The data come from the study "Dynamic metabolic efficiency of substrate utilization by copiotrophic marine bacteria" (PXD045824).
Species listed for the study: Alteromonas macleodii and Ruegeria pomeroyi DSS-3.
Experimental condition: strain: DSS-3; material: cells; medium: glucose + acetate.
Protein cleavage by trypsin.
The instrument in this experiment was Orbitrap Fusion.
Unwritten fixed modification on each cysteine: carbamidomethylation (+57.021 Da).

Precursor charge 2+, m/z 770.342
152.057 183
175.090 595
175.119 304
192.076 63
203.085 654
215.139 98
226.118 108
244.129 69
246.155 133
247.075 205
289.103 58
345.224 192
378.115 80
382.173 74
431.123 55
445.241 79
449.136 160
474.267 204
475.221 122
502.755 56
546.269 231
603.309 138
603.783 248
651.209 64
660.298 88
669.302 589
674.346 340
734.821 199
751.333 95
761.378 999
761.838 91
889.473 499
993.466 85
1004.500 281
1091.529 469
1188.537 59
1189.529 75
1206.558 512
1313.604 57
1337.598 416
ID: AMMDSDKSAEEVAR
Estimated probability: 99%
Elemental formula: C60H102N18O25S2; Bonds covered: 13 of 13
Fragment annotation: 175.090 [a2]; 175.119 [y1]; 203.085 [b2]; 244.129 [int(DK)]; 246.155 [y2]; 247.075 [int(MD)]; 345.224 [y3]; 378.115 [int(MMD)]; 445.241 [y8++]; 449.136 [int(MDSD)]; 474.267 [y4]; 502.755 [y9++]; 546.269 [y10++]; 603.309 [y5]; 603.783 [y11++]; 651.209 [b6]; 660.298 [y12-H2O++]; 669.302 [y12++]; 674.346 [y6]; 734.821 [y13++]; 761.378 [y7]; 889.473 [y8]; 1004.500 [y9]; 1091.529 [y10]; 1188.537 [y11-H2O]; 1189.529 [y11-NH3]; 1206.558 [y11]; 1337.598 [y12]